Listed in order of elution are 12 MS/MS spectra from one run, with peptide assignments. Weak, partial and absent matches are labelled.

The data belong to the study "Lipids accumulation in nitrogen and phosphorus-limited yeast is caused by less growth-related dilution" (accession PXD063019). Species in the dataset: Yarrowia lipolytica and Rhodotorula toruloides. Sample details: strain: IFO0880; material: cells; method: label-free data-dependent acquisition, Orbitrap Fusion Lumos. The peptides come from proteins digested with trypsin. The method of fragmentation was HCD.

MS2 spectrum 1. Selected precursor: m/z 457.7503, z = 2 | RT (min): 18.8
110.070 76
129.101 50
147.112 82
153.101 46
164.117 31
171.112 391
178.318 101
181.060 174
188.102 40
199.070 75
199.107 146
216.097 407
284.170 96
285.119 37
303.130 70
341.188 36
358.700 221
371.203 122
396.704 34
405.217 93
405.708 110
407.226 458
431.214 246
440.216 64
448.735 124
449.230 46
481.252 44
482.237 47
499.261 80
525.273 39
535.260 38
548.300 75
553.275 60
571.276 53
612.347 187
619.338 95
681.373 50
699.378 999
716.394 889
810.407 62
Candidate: TPPAGSSLGK
Match confidence: 85%
Lower-ranked matches: something unlisted (confidence 15%)
Fragment matches: 147.112 = y(1); 548.300 = y(6); 619.338 = y(7); 716.394 = y(8); 358.700 = y(8)++; 407.226 = y(9)++; 199.107 = b(2); 129.101 = y(1)-H2O; 171.112 = a(2); 449.230 = p-NH3++; 216.097 = internal-AGS; 303.130 = internal-AGSS

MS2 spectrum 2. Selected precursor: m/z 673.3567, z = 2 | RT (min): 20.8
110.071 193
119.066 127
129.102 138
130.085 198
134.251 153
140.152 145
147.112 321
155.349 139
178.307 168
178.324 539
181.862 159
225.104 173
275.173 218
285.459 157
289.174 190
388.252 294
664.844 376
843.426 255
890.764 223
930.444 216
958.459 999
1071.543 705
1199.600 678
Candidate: not identified

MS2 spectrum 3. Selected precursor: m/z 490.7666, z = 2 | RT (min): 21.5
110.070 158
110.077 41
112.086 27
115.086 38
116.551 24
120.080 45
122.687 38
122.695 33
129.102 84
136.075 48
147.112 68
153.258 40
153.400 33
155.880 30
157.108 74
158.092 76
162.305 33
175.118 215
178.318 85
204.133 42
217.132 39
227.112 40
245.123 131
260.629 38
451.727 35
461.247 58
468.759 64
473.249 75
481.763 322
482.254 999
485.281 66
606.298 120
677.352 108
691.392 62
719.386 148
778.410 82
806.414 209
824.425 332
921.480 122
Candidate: RFGSGTLSR
Match confidence: 85%
Lower-ranked matches: something unlisted (confidence 15%)
Fragment matches: 175.118 = y(1); 677.352 = y(7); 824.425 = y(8); 606.298 = b(6); 719.386 = b(7); 806.414 = b(8); 157.108 = y(1)-H2O; 158.092 = y(1)-NH3; 245.123 = y(2)-NH3; 691.392 = a(7); 481.763 = p-H2O++; 482.254 = p-NH3++; 112.086 = immonium R-NH3; 120.080 = immonium F

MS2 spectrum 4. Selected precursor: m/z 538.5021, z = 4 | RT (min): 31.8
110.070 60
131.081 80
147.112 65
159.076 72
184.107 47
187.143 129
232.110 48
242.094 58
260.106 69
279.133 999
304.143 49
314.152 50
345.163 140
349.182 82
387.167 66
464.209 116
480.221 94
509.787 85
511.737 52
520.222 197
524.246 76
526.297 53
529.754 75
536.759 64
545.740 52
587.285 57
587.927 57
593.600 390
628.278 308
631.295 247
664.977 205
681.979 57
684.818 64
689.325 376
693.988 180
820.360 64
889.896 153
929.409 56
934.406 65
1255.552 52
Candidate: unknown

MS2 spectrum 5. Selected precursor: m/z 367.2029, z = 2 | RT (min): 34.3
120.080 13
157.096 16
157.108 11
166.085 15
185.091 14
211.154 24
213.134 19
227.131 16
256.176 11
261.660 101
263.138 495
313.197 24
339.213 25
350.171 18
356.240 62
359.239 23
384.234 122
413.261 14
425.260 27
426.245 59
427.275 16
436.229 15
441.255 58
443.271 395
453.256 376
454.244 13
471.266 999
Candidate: VPGAFSR
Match confidence: 30%
Lower-ranked matches: something unlisted (confidence 70%)
Fragment matches: 157.108 = y(1)-H2O; 454.244 = b(5)-H2O; 120.080 = immonium F

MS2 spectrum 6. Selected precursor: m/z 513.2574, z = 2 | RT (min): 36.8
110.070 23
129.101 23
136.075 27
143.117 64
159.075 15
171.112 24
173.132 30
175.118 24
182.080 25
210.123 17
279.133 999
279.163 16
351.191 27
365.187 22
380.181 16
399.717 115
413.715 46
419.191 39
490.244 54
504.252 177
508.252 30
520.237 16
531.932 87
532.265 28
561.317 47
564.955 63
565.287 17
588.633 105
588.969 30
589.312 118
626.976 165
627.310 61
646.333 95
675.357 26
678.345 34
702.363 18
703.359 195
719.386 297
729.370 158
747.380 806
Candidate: none found

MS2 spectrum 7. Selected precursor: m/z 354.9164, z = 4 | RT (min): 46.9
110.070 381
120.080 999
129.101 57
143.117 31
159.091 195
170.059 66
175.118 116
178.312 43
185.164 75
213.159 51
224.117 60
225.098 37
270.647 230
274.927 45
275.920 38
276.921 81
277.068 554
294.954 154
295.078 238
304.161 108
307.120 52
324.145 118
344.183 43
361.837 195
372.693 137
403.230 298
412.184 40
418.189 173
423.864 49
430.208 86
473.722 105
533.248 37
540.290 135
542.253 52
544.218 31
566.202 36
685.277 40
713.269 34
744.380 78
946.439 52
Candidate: no confident match

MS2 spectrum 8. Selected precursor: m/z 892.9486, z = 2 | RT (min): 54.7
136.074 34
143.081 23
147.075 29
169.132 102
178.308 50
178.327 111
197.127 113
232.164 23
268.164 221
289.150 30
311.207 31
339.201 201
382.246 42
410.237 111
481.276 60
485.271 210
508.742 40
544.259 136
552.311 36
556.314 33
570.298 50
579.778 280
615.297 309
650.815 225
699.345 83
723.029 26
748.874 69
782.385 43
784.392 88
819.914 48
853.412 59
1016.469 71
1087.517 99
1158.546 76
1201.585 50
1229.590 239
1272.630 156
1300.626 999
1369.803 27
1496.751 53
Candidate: none found

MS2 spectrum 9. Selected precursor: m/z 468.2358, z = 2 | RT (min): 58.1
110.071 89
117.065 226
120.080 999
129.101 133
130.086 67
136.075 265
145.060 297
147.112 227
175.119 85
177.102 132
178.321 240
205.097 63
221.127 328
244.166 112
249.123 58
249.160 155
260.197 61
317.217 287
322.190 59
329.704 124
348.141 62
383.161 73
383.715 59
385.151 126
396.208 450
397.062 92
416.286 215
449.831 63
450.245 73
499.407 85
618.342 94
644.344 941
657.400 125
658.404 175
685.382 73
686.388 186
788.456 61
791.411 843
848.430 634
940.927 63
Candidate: SGFC(+125.05)VGIK
Match confidence: 99%
Fragment matches: 147.112 = y(1); 260.197 = y(2); 317.217 = y(3); 416.286 = y(4); 644.344 = y(5); 791.411 = y(6); 396.208 = y(6)++; 848.430 = y(7); 145.060 = b(2); 129.101 = y(1)-H2O; 130.086 = y(1)-NH3; 117.065 = a(2); 177.102 = internal-GF-CO; 205.097 = internal-GF; 385.151 = internal-C(+125.05)VG; 120.080 = immonium F

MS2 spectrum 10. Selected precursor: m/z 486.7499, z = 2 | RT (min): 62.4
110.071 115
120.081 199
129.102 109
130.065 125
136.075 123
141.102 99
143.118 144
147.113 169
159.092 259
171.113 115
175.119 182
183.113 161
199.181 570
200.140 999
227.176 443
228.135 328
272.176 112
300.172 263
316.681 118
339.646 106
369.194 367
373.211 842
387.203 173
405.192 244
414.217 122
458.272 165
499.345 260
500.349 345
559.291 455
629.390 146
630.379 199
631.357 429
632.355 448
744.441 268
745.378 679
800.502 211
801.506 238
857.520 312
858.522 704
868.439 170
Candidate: NLWWPEK
Match confidence: 40%
Lower-ranked matches: something unlisted (confidence 60%)
Fragment matches: 147.113 = y(1); 373.211 = y(3); 559.291 = y(4); 745.378 = y(5); 228.135 = b(2); 414.217 = b(3); 129.102 = y(1)-H2O; 200.140 = a(2); 159.092 = immonium W

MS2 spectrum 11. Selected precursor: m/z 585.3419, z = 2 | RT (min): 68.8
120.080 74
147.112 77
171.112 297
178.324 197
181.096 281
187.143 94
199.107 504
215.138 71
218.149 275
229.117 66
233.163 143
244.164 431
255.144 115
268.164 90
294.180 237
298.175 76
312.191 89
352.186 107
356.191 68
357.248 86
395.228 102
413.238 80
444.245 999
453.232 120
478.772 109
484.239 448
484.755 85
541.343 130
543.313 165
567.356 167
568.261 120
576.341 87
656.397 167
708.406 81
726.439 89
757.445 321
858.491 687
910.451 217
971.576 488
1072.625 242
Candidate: not identified

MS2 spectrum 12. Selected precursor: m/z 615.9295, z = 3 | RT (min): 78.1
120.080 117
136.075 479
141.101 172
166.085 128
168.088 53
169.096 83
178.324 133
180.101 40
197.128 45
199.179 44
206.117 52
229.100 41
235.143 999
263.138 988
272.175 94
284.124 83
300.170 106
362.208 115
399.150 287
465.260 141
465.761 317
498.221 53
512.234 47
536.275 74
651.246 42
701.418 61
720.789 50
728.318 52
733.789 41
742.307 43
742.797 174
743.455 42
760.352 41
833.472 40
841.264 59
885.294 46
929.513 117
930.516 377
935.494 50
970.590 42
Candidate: unassigned